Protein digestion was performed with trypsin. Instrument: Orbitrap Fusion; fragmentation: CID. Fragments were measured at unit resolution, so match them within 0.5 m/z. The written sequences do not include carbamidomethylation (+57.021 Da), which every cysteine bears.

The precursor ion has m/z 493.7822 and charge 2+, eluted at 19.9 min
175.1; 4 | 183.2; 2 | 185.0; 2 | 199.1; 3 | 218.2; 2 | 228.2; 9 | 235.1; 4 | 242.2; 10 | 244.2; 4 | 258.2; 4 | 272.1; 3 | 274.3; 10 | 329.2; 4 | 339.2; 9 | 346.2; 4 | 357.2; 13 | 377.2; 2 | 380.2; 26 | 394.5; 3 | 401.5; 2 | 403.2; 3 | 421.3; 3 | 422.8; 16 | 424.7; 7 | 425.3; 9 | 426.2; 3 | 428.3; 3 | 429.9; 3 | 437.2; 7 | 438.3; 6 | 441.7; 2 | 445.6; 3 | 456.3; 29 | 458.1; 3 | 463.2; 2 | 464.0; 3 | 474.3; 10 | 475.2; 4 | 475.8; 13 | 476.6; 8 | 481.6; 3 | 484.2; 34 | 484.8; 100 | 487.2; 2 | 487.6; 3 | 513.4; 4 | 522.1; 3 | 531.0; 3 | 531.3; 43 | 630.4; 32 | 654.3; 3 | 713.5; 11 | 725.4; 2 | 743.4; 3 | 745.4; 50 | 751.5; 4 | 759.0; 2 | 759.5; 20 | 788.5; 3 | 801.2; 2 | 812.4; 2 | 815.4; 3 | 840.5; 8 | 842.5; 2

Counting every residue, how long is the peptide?
Its length is 10 residues.

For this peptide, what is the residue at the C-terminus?
Lysine, written K.

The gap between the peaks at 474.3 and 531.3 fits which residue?
gap=57.0; residue=glycine (G); residue mass=57.0

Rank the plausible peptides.
AATLVGQQAK (almost certain, 99%)

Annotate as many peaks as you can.
y2	218.2
y3	346.2
y4	474.3
y5	531.3
y6	630.4
y8++	422.8
b3	244.2
b4	357.2
b6	513.4
b9	840.5
b4-H2O	339.2
b8-H2O	751.5
a5	428.3
b5 or y4-H2O	456.3
precursor-H2O++	484.8
y4 isotope	475.2

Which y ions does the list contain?
y2, y3, y4, y5, y6 and y8.

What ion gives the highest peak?
m/z 484.8 is identified as precursor-H2O++, representing the whole peptide after loss of water.

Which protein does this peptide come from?
Protein-glucosylgalactosylhydroxylysine glucosidase (AB1Y20_003114, A0AB34JCC8), residues 508 to 517.